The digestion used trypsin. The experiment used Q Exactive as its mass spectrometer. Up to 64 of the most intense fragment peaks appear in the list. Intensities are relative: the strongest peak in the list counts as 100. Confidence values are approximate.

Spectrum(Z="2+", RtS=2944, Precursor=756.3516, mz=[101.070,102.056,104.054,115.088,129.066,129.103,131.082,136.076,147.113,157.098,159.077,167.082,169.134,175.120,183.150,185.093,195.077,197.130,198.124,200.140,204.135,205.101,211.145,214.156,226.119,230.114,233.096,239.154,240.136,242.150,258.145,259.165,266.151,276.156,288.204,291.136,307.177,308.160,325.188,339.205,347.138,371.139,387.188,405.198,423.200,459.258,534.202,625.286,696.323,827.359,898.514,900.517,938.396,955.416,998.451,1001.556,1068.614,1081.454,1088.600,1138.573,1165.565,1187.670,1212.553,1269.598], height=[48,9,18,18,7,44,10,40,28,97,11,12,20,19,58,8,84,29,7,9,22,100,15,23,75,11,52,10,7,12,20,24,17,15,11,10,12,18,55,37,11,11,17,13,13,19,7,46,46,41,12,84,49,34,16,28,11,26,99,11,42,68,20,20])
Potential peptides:
* TMNPIQMAGYEEK (0.99)
Modifications: none | Chemical formula: C64H102N16O22S2 | Bond coverage: 9 of 12 | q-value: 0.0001 | Measured neutral mass: 1510.689 Da
Peak identities: 101.070 immonium Q; 102.056 immonium E; 104.054 immonium M; 129.103 y1-H2O; 136.076 immonium Y; 147.113 y1; 205.101 a2; 233.096 b2; 258.145 y2-H2O; 276.156 y2; 339.205 int PIQ; 347.138 b3; 387.188 y3-H2O; 405.198 y3; 625.286 y5; 696.323 y6; 827.359 y7; 938.396 y8-NH3; 955.416 y8; 1165.565 y10
Likely also present: VPQVSTPTLVEVSR, 2+, precursor 756.43. Ions: 175.120 y1; 197.130 b2; 325.188 b3; 900.517 y8; 1088.600 y10; 1187.670 y11